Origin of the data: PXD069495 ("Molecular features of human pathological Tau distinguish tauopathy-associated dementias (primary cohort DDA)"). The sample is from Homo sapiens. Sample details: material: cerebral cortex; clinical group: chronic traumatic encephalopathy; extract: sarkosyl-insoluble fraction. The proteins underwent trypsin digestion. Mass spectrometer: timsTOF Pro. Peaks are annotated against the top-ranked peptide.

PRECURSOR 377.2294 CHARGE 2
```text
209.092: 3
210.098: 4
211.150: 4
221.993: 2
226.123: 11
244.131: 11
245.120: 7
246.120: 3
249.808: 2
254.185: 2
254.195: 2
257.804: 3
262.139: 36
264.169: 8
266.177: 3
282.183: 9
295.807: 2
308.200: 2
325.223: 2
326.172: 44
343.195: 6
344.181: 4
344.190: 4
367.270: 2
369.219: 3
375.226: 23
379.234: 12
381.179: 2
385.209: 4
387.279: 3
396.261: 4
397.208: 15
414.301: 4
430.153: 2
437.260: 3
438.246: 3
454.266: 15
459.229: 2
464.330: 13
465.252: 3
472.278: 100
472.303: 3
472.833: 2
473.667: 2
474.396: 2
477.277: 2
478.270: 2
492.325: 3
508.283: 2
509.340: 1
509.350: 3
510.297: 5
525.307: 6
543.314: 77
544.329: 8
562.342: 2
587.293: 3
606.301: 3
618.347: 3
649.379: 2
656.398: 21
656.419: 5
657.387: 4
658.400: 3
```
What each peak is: 262.139 [y2] | 375.226 [y3] | 472.278 [y4] | 543.314 [y5] | 656.398 [y6] | 282.183 [b3] | 379.234 [b4] | 492.325 [b5] | 244.131 [y2-H2O] | 454.266 [y4-H2O] | 525.307 [y5-H2O] | 264.169 [b3-H2O] | 254.185 [a3] | 326.172 [int(PLD)] | 397.208 [int(APLD)]
Potential peptides: {"PLAPLDK": "98%"}
Chemical formula: C35H60N8O10
Matched intensity: 69%
Bonds covered: 5 of 6
Taxon: Homo sapiens
Termini: one end was not made by the enzyme
Stretches of unproven order: D6-K7